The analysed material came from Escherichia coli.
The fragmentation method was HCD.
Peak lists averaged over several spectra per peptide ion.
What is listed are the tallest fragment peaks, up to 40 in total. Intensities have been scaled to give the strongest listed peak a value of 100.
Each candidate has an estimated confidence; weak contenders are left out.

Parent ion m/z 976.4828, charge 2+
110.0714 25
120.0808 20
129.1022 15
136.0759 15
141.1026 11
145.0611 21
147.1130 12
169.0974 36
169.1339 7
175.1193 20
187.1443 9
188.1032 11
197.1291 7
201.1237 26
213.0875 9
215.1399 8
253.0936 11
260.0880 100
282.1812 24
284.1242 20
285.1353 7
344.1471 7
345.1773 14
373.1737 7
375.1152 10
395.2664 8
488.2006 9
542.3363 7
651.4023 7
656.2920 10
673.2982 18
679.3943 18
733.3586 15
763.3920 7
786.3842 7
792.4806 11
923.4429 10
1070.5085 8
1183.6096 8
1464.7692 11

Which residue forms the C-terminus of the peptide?
The residue is methionine (M).

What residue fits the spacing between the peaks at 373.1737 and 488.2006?
Spacing 115.0269 -> aspartate (D), residue mass 115.0269.

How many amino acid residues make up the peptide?
Peptide length = 18 residues.

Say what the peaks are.
y6 673.2982, y7 786.3842, y8 923.4429, y9 1070.5085, y13 1464.7692, b2 145.0611, b3 260.0880, b4 373.1737, b5 488.2006, b7 656.2920, a4 345.1773, internal PA-CO 141.1026, internal PA 169.0974, internal TL-CO 187.1443, internal TL-H2O 197.1291, internal DP 213.0875, internal TL 215.1399, internal HD 253.0936, internal PAI 282.1812, internal DPA 284.1242, internal FH 285.1353, internal DID 344.1471, internal PAII 395.2664, internal PAIIF 542.3363, internal PAIIFH 679.3943, Imm-H 110.0714, Imm-F 120.0808

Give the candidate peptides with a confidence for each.
- SGDIDPAIIFHLHDTLGM (prob. 0.99)